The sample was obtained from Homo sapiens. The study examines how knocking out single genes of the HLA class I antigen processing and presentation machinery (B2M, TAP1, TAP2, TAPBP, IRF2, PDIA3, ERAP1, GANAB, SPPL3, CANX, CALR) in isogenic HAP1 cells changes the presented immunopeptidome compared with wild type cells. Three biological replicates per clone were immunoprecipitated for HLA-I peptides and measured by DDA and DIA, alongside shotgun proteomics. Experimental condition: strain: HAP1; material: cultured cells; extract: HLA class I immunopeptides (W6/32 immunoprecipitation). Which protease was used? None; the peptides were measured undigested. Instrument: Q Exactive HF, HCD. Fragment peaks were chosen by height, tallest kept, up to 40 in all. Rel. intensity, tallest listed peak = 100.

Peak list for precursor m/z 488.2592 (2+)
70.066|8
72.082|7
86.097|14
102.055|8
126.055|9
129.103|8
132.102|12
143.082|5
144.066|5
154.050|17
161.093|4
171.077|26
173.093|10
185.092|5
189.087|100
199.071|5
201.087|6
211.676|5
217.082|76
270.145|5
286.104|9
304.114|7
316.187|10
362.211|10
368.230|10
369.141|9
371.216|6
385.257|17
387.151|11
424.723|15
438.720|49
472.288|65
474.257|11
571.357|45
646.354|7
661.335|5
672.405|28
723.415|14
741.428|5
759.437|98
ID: SESTVSPRL (near certain)
Mods: none | Formula: C40H70N12O16 | Calculated mass: 974.5033 Da | Precursor mass error: +0.6 ppm | Intensity explained: 70% | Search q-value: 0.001 | From protein: SH2 domain-containing adapter protein B (SHB, Q15464)
Peak identities:
ion	m/z
imm. P	70.07
imm. V	72.08
imm. L/I	86.10
imm. E	102.06
y1	132.10
internal SP	185.09
a2	189.09
b2-H2O	199.07
b2	217.08
b3-H2O	286.10
b3	304.11
y3-NH3	368.23
y7-H2O++	371.22
y3	385.26
b4-H2O	387.15
y4	472.29
y5	571.36
y6	672.41
y7-H2O	741.43
y7	759.44